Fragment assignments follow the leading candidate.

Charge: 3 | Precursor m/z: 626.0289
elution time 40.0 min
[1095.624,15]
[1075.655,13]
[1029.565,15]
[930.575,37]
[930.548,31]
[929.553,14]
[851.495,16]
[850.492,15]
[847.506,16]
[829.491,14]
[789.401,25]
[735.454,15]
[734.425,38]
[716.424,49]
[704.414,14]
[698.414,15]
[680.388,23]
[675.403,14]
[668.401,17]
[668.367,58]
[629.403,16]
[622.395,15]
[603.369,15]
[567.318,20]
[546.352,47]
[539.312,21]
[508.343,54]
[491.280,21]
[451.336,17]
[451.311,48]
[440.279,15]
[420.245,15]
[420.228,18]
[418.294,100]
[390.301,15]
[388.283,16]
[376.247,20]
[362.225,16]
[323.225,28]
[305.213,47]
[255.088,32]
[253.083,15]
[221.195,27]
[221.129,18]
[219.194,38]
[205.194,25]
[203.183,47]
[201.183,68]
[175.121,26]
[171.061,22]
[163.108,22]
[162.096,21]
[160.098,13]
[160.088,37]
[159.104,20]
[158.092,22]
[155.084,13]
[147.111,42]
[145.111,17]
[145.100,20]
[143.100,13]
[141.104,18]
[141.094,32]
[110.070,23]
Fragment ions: y1+ +K(itraq8) at 451.31 | y2+ +G at 508.34 | y3+ +C(cam) at 668.37 | y6+ +TFL at 1029.57 | b1+ +(itraq8)-I at 418.29 | b2+ +Q at 546.35 | b4+ +TS at 734.43 | b5+ +I at 847.51 | b7+ +TF at 1095.62 | b3-H2O+ at 629.40 | b4-H2O+ at 716.42 | b5-H2O+ at 829.49 | b6-H2O+ at 930.55 | a1+ at 390.30 | cleaved tag at 305.21
ID: (itraq8)-IQTSITFLC(cam)GK(itraq8) [very high, 99%]
Modified residues: an iTRAQ 8-plex tag on the N-terminus, carbamidomethylation on C9 and an iTRAQ 8-plex tag on K11 | Molecular formula: C70[13C]14H142N20[15N]2O23S | Monoisotopic mass: 1875.0749 Da | Precursor mass error: -5.4 ppm | Intensity explained: 34% | Bonds covered: 8 of 10 | Observed mass: 1875.065 Da | Order not fixed by the main ion series: T3-S4, T6-F7

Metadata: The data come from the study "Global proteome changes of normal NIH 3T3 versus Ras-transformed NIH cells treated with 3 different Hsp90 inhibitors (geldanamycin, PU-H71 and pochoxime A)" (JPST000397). Organism(s): Mus musculus. Protease: trypsin. Source instrument: TripleTOF 5600.